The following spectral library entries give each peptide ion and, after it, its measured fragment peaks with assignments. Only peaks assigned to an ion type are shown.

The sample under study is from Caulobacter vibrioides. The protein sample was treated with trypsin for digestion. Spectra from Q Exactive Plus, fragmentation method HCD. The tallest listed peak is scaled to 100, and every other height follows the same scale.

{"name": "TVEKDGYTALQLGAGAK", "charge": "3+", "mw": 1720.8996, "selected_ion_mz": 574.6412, "mz": [173.128, 129.102, 403.230, 516.314, 644.373, 627.348, 201.123, 757.457, 275.171, 147.112, 965.456, 136.076, 828.489, 346.208, 242.149, 244.129, 130.086, 218.150, 257.124, 186.088, 793.373, 458.260, 947.453, 173.091, 876.400, 894.418], "intensity": [100, 85, 55, 54, 38, 37, 36, 25, 22, 22, 19, 18, 16, 13, 12, 11, 10, 10, 9, 8, 8, 5, 4, 4, 4, 4], "ion": ["a2", "y1-H2O", "y5", "y6", "y7", "y7-NH3", "b2", "y8", "y3", "y1", "b9", "Y immonium", "y9", "y4", "LQ internal", "KD internal", "y1-NH3", "y2", "GAGA internal", "GAG internal", "b7", "b4", "b9-H2O", "TA internal", "b8-H2O", "b8"]}
Match confidence: near certain

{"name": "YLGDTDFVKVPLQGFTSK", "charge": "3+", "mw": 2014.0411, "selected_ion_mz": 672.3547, "mz": [249.160, 877.475, 976.542, 869.952, 1104.647, 277.155, 539.282, 335.193, 234.145, 147.113, 463.220, 1203.710, 389.131, 217.082, 667.338, 228.172, 364.150], "intensity": [100, 65, 24, 23, 22, 14, 11, 11, 10, 5, 4, 4, 4, 4, 4, 4, 3], "ion": ["a2", "y8", "y9", "y16++", "y10", "b2", "y5", "y3", "y2", "y1", "TDFV internal", "y11", "GDTD internal", "DT internal", "y6", "VK internal", "TDF internal"]}
Match confidence: near certain

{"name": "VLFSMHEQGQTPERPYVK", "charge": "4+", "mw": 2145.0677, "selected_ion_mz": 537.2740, "mz": [185.165, 888.495, 213.160, 645.646, 784.893, 444.751, 645.309, 894.431, 716.366, 233.164, 523.933, 893.928, 267.109, 989.534, 207.113, 643.326, 742.392, 596.290, 523.598, 567.280, 235.108, 269.106, 506.297, 503.205, 246.181, 1174.625, 261.160, 587.815, 707.365, 348.189, 662.401, 485.182], "intensity": [100, 56, 29, 25, 24, 23, 18, 17, 16, 15, 15, 13, 13, 11, 10, 10, 10, 10, 10, 9, 9, 9, 8, 8, 8, 8, 5, 5, 4, 4, 4, 4], "ion": ["a2", "y7", "b2", "y16+++ isotope", "y13++", "y7++", "y16+++", "y15++ isotope", "y12++", "LF-CO internal", "y13+++ isotope", "y15++", "HE internal", "y8", "FS-CO internal", "y11-NH3++", "PERPYV internal", "y15+++", "y13+++", "y14+++", "FS internal", "MH internal", "y4", "FSMH internal", "y2", "y10", "LF internal", "y10++", "y12-H2O++", "LFS internal", "y5", "SMHE internal"]}
Match confidence: near certain